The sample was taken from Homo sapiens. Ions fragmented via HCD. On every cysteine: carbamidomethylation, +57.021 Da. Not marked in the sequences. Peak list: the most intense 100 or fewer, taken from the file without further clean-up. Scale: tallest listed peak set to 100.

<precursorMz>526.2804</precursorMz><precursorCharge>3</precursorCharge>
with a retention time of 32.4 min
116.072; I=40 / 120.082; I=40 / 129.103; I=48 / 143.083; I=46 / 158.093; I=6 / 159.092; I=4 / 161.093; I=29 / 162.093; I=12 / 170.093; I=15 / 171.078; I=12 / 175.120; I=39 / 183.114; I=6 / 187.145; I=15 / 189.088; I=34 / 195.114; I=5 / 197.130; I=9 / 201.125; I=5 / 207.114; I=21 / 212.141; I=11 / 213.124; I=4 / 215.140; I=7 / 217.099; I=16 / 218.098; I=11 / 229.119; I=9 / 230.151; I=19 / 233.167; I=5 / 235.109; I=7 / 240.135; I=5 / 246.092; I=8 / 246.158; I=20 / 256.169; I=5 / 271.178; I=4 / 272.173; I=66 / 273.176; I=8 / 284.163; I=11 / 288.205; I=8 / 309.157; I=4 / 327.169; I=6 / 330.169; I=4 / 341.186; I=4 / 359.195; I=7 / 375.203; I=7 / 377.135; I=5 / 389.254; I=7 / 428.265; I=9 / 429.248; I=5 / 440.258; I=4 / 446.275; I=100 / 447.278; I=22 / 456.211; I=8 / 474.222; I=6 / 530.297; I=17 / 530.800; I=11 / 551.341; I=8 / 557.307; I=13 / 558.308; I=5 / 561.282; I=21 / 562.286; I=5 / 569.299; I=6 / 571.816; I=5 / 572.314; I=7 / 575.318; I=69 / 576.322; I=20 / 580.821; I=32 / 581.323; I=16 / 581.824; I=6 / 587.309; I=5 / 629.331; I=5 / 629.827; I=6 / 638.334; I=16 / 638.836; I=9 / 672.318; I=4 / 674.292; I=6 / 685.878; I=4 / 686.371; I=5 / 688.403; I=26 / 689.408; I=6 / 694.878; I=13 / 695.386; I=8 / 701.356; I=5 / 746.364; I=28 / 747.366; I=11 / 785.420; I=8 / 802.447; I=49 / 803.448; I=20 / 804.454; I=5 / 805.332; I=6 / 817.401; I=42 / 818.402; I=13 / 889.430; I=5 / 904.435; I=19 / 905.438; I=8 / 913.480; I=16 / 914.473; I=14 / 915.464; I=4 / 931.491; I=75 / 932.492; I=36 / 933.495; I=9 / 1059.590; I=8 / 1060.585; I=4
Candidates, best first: {"STLDTKENLEGTLR": 0.99}
Mods: none
Formula: C65H113N19O26
Share of listed intensity explained: 59%
Bond coverage: 12 of 13
Observed mass: 1575.819 Da
Order taken from the database: S1-T2
Assigned peaks: y1-NH3 158.093, a2 161.093, b2-H2O 171.078, y1 175.120, int(TL-CO) 187.145, b2 189.088, int(TL-H2O) 197.130, int(LD-CO) 201.125, int(TK-H2O) 212.141, int(TL) 215.140, int(LD) 229.119, int(TK) 230.151, y2-NH3 271.178, b3-H2O 284.163, y2 288.205, int(TLD) 330.169, int(TKE-H2O) 341.186, int(TKE) 359.195, y3 389.254, y4-H2O 428.265, y4-NH3 429.248, y4 446.275, y4 iso1 447.278, int(DTKE) 474.222, y9 2+ 530.297, y9 2+ iso1 530.800, y5-H2O 557.307, y5-H2O iso1 558.308, y10-H2O 2+ 571.816, y10-H2O 2+ iso1 572.314, y5 575.318, y5 iso1 576.322, y10 2+ 580.821, y10 2+ iso1 581.323, y10 2+ iso2 581.824, y11-H2O 2+ 629.331, y11-NH3 2+ 629.827, y11 2+ 638.334, y11 2+ iso1 638.836, y12-H2O 2+ 685.878, y6 688.403, y6 iso1 689.408, y12 2+ 694.878, y12 2+ iso1 695.386, y7-NH3 785.420, y7 802.447, y7 iso1 803.448, y7 iso2 804.454, b8 889.430, y8-H2O 913.480, y8 931.491, y8 iso1 932.492, y8 iso2 933.495, y9 1059.590, y9 iso1 1060.585